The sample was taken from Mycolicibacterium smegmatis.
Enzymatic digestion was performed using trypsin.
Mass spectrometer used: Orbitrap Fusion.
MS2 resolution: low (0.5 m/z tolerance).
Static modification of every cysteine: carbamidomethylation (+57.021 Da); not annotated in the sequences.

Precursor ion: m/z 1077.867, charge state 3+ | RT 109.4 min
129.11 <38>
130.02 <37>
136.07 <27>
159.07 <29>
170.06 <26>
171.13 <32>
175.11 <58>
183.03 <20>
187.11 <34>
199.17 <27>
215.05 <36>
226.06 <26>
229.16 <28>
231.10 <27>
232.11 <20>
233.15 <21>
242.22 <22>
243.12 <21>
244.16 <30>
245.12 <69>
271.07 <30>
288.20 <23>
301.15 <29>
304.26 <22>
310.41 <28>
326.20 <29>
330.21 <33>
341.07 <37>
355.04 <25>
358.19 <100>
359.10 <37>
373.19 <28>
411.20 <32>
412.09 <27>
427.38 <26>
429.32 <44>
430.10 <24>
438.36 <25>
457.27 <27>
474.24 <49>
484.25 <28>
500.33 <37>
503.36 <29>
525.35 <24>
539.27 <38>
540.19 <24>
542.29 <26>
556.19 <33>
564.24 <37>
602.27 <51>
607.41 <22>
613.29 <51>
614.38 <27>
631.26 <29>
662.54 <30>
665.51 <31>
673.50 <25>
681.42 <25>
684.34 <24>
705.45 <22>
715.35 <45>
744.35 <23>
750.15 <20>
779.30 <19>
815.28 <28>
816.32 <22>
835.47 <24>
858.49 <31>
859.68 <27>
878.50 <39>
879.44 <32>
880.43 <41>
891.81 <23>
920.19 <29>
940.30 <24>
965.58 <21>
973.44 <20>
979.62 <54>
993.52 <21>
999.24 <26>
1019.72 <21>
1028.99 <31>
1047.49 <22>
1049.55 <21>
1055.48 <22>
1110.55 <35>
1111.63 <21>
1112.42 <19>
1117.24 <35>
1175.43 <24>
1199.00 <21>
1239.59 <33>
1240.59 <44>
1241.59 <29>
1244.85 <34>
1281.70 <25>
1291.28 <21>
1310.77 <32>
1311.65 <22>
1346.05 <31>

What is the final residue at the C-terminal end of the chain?
Arginine, symbol R.

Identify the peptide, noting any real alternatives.
DEIIAAMAQTAKPYFGDVAEMTYLQWLR
Assignment confidence: 85%
Not ruled out: DEIAIAMAQTAKPYFGDVAEMTYLQWLR (prob. 15%)
The order of two neighbouring residues is in doubt.

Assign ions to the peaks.
* 175.11 = y1
* 288.20 = y2
* 474.24 = y3
* 602.27 = y4
* 715.35 = y5
* 878.50 = y6
* 979.62 = y7
* 1110.55 = y8
* 1239.59 = y9
* 705.45 = y11^2
* 1244.85 = y21^2
* 1346.05 = y23^2
* 245.12 = b2
* 358.19 = b3
* 542.29 = b5
* 613.29 = b6
* 744.35 = b7
* 815.28 = b8
* 457.27 = y3-NH3
* 330.21 = a3
* 136.07 = immonium Y
* 159.07 = immonium W
* 614.38 = b6 iso1
* 1111.63 = y8 iso1

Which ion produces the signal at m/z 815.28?
m/z 815.28 is assigned as b8, that is, the first 8 residues (DEIIAAMA), charge 1+.

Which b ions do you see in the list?
b2, b3, b5, b6, b7 and b8.